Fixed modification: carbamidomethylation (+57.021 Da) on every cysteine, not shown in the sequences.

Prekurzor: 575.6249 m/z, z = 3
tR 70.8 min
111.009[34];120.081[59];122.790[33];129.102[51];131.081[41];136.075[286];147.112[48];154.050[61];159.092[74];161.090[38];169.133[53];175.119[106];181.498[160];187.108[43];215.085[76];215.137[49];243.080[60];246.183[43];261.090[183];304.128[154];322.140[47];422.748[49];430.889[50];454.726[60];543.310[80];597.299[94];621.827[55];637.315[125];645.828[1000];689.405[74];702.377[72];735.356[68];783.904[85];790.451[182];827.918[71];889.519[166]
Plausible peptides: {"ASYIPGLDRFEATER": "near certain"}
Modifications: none; Intensity explained: 54%; Bond coverage: 7 of 14; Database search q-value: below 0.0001; Protein: Uncharacterized protein (TGME49_274120, S8GJQ7); Protein's organism: Toxoplasma gondii; Residues whose order the peaks leave open: A1-S2, G6-L7, R9-E14
What each peak is:
  120.081 F immonium
  131.081 a2
  136.075 Y immonium
  175.119 y1
  304.128 b3-H2O
  322.140 b3
  454.726 y7++
  597.299 y10++
  637.315 y11-NH3++
  645.828 y11++
  702.377 b7
  783.904 y13++

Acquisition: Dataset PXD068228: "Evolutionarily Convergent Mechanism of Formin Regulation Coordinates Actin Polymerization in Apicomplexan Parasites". Derived from Toxoplasma gondii ME49. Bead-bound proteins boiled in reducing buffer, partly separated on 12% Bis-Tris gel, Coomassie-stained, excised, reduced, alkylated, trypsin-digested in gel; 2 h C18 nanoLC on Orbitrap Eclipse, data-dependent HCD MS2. Experimental condition: strain: ME49; extract: in-gel tryptic digest. The digest was prepared with trypsin. Measured on Orbitrap Eclipse.